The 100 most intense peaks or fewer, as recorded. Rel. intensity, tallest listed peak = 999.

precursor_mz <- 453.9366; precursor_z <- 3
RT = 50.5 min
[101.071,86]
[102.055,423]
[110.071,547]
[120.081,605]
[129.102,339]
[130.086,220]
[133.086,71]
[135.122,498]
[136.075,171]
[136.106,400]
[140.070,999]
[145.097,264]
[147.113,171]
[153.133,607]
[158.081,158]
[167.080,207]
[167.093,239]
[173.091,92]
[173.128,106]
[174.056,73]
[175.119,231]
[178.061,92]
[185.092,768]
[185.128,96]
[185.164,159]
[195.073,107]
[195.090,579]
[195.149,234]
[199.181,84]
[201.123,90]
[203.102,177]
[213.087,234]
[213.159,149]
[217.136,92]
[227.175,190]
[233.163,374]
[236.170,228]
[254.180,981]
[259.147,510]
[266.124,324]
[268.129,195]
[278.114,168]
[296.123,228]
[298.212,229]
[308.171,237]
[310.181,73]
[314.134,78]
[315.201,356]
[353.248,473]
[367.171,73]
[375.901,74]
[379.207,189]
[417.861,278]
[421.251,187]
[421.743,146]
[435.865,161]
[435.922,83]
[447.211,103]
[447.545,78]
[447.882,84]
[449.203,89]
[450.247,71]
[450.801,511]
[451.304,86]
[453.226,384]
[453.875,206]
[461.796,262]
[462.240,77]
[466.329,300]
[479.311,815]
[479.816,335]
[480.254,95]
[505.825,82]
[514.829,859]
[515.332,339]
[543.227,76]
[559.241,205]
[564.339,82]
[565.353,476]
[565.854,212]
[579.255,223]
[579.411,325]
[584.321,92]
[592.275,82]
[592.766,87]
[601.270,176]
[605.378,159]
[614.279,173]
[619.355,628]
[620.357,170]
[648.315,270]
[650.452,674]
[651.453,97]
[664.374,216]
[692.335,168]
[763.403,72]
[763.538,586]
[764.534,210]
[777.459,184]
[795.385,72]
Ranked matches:
1. ETTAGHLALLVTK[+6.0201], 99%
Mods: a heavy SILAC label on K13
Protein match: Solute carrier family 12 member 5 (Slc12a5, Q91V14)
Residues: 820-832
Organism: Mus musculus
Order not shown by the fragments: E1-T2
Peak identities: [(102.06, "a(1)"), (110.07, "immonium H"), (135.12, "y(1)-H2O"), (136.11, "y(1)-NH3"), (153.13, "y(1)"), (203.10, "a(2)"), (213.09, "b(2)-H2O"), (236.17, "y(2)-H2O"), (254.18, "y(2)"), (266.12, "internal AGH"), (298.21, "internal LAL"), (308.17, "internal GHL"), (314.13, "b(3)-H2O"), (353.25, "y(3)"), (367.17, "internal TAGH"), (379.21, "internal AGHL"), (450.80, "y(8)++"), (451.30, "y(8)++ iso1"), (466.33, "y(4)"), (479.31, "y(9)++"), (479.82, "y(9)++ iso1"), (505.83, "y(10)-H2O++"), (514.83, "y(10)++"), (515.33, "y(10)++ iso1"), (565.35, "y(11)++"), (565.85, "y(11)++ iso1"), (579.26, "b(6)-H2O"), (579.41, "y(5)"), (650.45, "y(6)"), (651.45, "y(6) iso1"), (692.34, "b(7)-H2O"), (763.54, "y(7)")]

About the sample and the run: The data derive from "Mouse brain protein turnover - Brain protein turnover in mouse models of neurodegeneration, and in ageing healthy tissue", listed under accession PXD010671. The material is from Mus musculus. Experimental condition: medium: heavy lysine (13C6-lysine) diet. The protease here was trypsin. The fragmentation method was HCD, and the measurements were made on Q Exactive.